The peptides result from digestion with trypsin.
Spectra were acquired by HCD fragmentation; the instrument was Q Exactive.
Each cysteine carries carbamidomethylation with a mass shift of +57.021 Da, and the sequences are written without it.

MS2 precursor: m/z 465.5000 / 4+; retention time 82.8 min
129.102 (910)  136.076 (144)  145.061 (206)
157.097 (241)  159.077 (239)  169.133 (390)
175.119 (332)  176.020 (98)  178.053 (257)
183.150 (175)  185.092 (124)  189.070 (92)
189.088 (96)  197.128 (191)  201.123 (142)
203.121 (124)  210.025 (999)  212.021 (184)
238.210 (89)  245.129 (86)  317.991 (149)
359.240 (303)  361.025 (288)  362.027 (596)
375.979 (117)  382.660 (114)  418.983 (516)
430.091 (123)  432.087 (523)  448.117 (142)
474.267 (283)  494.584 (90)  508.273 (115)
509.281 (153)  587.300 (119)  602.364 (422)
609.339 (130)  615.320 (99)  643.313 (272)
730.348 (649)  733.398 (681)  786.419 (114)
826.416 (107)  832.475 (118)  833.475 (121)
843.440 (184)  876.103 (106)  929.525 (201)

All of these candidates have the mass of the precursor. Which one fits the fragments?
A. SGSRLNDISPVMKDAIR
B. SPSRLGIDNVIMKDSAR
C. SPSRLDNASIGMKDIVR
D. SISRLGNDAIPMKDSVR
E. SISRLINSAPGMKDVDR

Chosen: A (SGSRLNDISPVMKDAIR). The number of matched b and y ions is 11 for A, 2 for B, 2 for C, 4 for D and 3 for E.

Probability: 0.99
Assignments:
145.06,b2
175.12,y1
359.24,y3
474.27,y4
602.36,y5
615.32,b6
730.35,b7
733.40,y6
826.42,b8-NH3
832.48,y7
833.48,y7 iso1
843.44,b8
929.53,y8